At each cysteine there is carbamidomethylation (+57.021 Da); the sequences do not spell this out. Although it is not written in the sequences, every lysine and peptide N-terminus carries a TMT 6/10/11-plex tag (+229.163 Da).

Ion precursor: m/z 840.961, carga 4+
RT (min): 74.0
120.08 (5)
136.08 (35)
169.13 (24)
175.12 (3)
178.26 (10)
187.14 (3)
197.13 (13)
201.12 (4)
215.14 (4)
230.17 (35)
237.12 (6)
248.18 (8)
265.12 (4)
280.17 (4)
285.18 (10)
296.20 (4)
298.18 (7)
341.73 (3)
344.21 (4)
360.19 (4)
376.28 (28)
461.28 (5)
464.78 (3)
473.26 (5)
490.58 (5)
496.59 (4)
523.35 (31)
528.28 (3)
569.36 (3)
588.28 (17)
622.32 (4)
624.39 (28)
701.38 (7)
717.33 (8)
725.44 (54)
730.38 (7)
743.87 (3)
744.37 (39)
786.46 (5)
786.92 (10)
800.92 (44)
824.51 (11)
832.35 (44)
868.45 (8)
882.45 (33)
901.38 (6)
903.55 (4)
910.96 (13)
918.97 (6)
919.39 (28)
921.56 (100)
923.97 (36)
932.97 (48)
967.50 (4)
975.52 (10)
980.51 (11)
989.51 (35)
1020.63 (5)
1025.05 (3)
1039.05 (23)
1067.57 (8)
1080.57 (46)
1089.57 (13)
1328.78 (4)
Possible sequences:
- NEDEDSPNKLYTLVTYVPVTTFK, probability 99%
Modified residues: only the fixed ones
Formula: C145[13C]12H245N30[15N]3O47
Monoisotopic mass: 3359.8109 Da
Bonds covered: 20 of 22
Fragment annotation:
120.08 → imm(F)
136.08 → imm(Y)
169.13 → internal-VP-CO
187.14 → internal-TL-CO
197.13 → internal-VP
201.12 → internal-VT
215.14 → internal-TL
230.17 → whole tag
237.12 → internal-YT-CO
265.12 → internal-YT
280.17 → internal-PVT-H2O
296.20 → internal-VPV
298.18 → internal-PVT
344.21 → b1
360.19 → internal-YVP
376.28 → y1
461.28 → y6++
473.26 → b2
523.35 → y2
569.36 → internal-PNK
588.28 → b3
624.39 → y3
717.33 → b4
725.44 → y4
744.37 → b9++
800.92 → b10++
824.51 → y5
832.35 → b5
882.45 → b11++
901.38 → b6-H2O
903.55 → y6-H2O
919.39 → b6
921.56 → y6
923.97 → b12-H2O++
932.97 → b12++
980.51 → b13-H2O++
989.51 → b13++
1020.63 → y7
1039.05 → b14++
1080.57 → b15-H2O++
1089.57 → b15++

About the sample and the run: Source species: Cricetulus griseus. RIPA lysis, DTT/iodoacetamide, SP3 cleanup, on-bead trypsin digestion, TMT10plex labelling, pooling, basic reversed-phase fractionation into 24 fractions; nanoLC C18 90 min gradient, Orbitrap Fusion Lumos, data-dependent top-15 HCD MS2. Sample details: tmt channels: CHO-K1-IgG cells, CHL-YN-IgG cells, lung tissue (triplicates); fraction: 24. Digest: trypsin. Fragmentation: HCD; instrument: Orbitrap Fusion Lumos.